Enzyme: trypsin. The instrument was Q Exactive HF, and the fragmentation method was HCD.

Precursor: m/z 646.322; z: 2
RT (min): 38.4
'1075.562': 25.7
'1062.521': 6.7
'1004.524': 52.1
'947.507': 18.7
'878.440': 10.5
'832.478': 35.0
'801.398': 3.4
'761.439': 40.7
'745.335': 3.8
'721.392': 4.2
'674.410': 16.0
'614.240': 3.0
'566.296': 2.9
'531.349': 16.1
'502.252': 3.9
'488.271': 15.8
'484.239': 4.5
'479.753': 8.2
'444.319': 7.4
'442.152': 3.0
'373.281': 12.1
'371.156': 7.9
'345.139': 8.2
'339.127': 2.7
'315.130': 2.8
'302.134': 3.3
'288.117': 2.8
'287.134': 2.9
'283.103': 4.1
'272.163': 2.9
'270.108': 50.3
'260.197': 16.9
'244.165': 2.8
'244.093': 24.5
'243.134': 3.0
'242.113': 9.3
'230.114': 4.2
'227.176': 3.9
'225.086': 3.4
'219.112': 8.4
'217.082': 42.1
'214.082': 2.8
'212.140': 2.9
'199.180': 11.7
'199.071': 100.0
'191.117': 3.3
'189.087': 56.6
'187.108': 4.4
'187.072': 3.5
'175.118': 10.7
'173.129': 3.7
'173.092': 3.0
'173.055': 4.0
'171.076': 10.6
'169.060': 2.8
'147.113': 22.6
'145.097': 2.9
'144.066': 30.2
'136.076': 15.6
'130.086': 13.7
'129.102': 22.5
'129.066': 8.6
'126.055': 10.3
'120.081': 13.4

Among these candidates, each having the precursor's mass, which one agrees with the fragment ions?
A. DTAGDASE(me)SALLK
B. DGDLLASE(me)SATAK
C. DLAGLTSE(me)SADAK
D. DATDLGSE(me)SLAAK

A: DTAGDASE(me)SALLK.

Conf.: 90%
Annotated peaks:
ion	m/z
b2-H2O	199.071
a2	189.087
y10	1004.524
b3-H2O	270.108
b2	217.082
y7	761.439
y8	832.478
y11	1075.562
int AGD	244.093
y1	147.113
y1-H2O	129.102
y9	947.507
y2	260.197
y5	531.349
y6	674.410
y1-NH3	130.086
y3	373.281
int LL-CO	199.180
int AG	129.066
b4	345.139
y4	444.319
int TAG	230.114
int GD	173.055
int LL	227.176
int DA	187.072
int ASE(me)	302.134
int TA	173.092
b5-H2O	442.152
int TA-CO	145.097
int SAL	272.163
b3	288.117
int AGDA	315.130